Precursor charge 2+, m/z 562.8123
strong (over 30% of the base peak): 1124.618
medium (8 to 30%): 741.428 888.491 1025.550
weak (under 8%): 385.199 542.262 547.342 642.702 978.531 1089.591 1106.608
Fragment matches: y4 547.342, y6 741.428, y7 888.491, y8 1025.550, parent 1124.618
Peptide matches:
#1 VHFGHK[Lactyl]LSK (70%)
#2 VHFGHKLSK[Lactyl] (20%)
Protein match: Kynurenine 3-monooxygenase (Kmo, Q91WN4) | Organism: Mus musculus | Observed mass: 1123.610 Da

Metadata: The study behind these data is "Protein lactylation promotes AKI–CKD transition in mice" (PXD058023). The origin of the sample is Mus musculus. Experimental condition: material: kidney. The peptides come from proteins digested with trypsin. Instrument | timsTOF Pro. Multiply charged fragments may be listed at their singly charged m/z, since the data were charge-deconvoluted.